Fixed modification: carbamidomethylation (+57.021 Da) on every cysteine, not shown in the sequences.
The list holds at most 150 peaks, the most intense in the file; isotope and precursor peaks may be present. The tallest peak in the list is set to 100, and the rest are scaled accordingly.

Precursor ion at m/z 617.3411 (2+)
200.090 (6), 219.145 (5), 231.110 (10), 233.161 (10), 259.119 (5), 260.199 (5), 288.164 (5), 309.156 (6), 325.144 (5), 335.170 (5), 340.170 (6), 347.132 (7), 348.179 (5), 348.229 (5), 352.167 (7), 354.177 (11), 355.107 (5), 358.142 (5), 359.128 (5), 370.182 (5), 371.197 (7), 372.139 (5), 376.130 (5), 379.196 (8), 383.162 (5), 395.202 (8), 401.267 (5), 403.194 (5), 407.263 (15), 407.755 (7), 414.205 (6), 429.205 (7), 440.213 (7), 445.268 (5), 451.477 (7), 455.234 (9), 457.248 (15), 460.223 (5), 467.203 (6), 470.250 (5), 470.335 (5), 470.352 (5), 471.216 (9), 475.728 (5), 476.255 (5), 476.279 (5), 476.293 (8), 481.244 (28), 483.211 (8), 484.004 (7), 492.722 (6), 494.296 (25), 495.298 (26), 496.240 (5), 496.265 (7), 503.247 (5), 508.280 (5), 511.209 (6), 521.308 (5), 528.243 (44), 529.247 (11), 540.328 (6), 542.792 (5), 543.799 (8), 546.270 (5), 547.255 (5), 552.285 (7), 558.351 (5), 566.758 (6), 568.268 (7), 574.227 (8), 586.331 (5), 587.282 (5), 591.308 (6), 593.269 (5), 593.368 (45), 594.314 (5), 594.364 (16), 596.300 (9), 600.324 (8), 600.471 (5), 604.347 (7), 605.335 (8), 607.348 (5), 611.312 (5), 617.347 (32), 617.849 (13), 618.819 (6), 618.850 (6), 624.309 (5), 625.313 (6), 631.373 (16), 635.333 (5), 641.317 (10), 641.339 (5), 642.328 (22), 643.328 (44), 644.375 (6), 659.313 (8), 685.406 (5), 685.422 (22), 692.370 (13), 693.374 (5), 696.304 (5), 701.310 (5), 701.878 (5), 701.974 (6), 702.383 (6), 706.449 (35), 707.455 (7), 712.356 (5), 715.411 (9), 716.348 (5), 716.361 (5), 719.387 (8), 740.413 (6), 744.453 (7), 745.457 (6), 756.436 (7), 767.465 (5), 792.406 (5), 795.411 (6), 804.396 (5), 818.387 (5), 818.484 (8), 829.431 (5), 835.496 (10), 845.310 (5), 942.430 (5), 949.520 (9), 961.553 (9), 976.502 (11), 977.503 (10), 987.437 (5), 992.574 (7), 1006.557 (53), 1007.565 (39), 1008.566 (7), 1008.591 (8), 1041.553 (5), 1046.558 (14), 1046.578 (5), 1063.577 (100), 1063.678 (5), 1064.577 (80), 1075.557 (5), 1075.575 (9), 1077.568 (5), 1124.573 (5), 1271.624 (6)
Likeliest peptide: no peptide assigned
Observed mass: 1232.668 Da

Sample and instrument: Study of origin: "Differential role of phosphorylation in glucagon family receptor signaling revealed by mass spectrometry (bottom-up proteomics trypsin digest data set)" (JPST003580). Sample source (organism): Homo sapiens. Recorded for this sample: strain: FreeStyle 293-F; material: cells; treatment: biotinylated GCGR agonist; dose: 1 µM; time: 10 min. Digestion enzyme: trypsin.